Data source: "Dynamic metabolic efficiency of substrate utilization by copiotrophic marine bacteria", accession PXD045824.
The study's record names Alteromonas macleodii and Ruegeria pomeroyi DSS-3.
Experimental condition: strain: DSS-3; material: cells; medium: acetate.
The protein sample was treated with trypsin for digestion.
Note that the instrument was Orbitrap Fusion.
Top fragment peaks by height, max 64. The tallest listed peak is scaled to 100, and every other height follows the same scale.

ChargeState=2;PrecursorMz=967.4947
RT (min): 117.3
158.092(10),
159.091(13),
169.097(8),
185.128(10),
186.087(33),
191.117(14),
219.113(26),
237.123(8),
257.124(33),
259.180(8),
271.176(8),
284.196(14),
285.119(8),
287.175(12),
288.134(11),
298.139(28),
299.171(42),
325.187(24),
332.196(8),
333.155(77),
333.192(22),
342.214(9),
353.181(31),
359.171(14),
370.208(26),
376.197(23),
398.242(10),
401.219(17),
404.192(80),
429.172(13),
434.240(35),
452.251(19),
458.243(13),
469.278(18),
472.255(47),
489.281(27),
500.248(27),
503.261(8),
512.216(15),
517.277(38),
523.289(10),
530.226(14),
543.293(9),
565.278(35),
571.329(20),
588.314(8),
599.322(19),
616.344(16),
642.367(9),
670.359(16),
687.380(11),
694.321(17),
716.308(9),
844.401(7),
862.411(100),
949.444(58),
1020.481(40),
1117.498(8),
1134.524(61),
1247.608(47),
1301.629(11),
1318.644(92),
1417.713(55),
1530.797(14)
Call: FANALVALNASPAEMTWK [0.99]
PTMs: none
Elemental formula: C88H136N22O25S
Theoretical neutral mass: 1932.9768 Da
Precursor mass error: -1.0 ppm
Explained intensity: 79%
Backbone bonds with an ion: 14 of 17
From protein: L-threonine aldolase, low-specificity, putative (SPO3156, Q5LNP7)
Position in protein: 175-192
Taxon: Ruegeria pomeroyi
Residues the ladder does not order: F1-A2, P12-A13, W17-K18
Ions assigned:
158.092(10) (AN-CO internal),
159.091(13) (imm(W)),
169.097(8) (PA internal),
185.128(10) (AL internal),
186.087(33) (AN internal),
191.117(14) (a2),
219.113(26) (b2),
237.123(8) (?),
257.124(33) (ANA internal),
259.180(8) (?),
271.176(8) (?),
284.196(14) (ALV internal),
285.119(8) (?),
287.175(12) (?),
288.134(11) (TW internal),
298.139(28) (PAE internal),
299.171(42) (NAL internal),
325.187(24) (?),
332.196(8) (?),
333.155(77) (b3),
333.192(22) (y2),
342.214(9) (?),
353.181(31) (?),
359.171(14) (?),
370.208(26) (ANAL internal),
376.197(23) (a4),
398.242(10) (NALV internal),
401.219(17) (?),
404.192(80) (b4),
429.172(13) (?),
434.240(35) (y3),
452.251(19) (?),
458.243(13) (?),
469.278(18) (?),
472.255(47) (?),
489.281(27) (a5),
500.248(27) (b5-NH3),
503.261(8) (?),
512.216(15) (?),
517.277(38) (b5),
523.289(10) (?),
530.226(14) (PAEMT internal),
543.293(9) (?),
565.278(35) (y4),
571.329(20) (?),
588.314(8) (?),
599.322(19) (b6-NH3),
616.344(16) (b6),
642.367(9) (?),
670.359(16) (b7-NH3),
687.380(11) (b7),
694.321(17) (y5),
716.308(9) (PAEMTW internal),
844.401(7) (y7-H2O),
862.411(100) (y7),
949.444(58) (y8),
1020.481(40) (y9),
1117.498(8) (y10-NH3),
1134.524(61) (y10),
1247.608(47) (y11),
1301.629(11) (y12-NH3),
1318.644(92) (y12),
1417.713(55) (y13),
1530.797(14) (y14)